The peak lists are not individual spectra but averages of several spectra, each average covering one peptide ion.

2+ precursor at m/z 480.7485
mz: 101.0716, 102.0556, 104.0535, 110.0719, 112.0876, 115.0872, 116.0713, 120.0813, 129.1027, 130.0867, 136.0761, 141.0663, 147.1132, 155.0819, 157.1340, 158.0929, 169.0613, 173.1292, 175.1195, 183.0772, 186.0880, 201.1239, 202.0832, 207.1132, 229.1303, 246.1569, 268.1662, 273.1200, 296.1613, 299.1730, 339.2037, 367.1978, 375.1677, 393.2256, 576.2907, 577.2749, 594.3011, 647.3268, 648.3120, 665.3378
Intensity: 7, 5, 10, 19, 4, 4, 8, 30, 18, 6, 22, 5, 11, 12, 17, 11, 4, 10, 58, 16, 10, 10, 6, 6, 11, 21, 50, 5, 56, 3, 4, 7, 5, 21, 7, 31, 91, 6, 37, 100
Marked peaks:
- 175.1195: y1 +R
- 246.1569: y2 +A
- 393.2256: y3 +F
- 594.3011: y5 +NS
- 665.3378: y6 +A
- 183.0772: b2 +Q(-17.03)A
- 296.1613: b3 +I
- 367.1978: b4 +A
- 158.0929: y1-NH3
- 229.1303: y2-NH3
- 576.2907: y5-H2O
- 577.2749: y5-NH3
- 647.3268: y6-H2O
- 648.3120: y6-NH3
- 155.0819: a2
- 268.1662: a3
- 339.2037: a4
- 186.0880: internal AN
- 202.0832: internal NS
- 273.1200: internal ANS
- 299.1730: internal IAN
- 112.0876: imm(R-NH3)
- 120.0813: imm(F)
Putative peptide: Q(-17.03)AIANSFAR (confidence 99%)
Mods: cyclisation to pyroglutamate on Q1
Elemental formula: C42H65N13O13
Calculated mass: 959.4825 Da
Explained intensity: 78%
From protein: UPF0352 protein YejL (yejL, P0AD24)
Protein positions: 55-63
Species: Escherichia coli

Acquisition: The sample derives from Escherichia coli. Fragmented by HCD.